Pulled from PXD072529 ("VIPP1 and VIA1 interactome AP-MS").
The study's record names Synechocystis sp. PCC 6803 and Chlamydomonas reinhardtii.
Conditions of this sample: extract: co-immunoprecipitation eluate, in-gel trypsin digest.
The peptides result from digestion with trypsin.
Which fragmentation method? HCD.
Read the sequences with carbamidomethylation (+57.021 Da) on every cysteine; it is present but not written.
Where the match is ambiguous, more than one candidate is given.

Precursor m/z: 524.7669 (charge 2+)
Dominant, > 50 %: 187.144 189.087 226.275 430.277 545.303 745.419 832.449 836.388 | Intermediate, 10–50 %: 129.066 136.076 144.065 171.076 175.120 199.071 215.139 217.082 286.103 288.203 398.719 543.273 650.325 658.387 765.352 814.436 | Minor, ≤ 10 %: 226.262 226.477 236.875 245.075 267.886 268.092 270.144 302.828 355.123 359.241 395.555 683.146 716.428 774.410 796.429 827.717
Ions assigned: {"y_1": 175.12, "y_2": 288.20, "y_3": 359.24, "y_4": 430.28, "y_5": 545.30, "y_6": 658.39, "y_7": 745.42, "y_8": 832.45, "b_2": 217.08, "y_8-H2O": 814.44, "b_2-H2O": 199.07, "b_3-H2O": 286.10, "a_2": 189.09}
Peptide: DTSSLDAAIR
Estimated probability: 0.99
Modifications: none; Precursor mass error: -0.4 ppm; Explained intensity: 53%; Bonds covered: 8 of 9; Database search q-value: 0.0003; Protein's organism: Chlamydomonas reinhardtii; Precursor neutral mass: 1047.519 Da; Order not shown by the fragments: D1-T2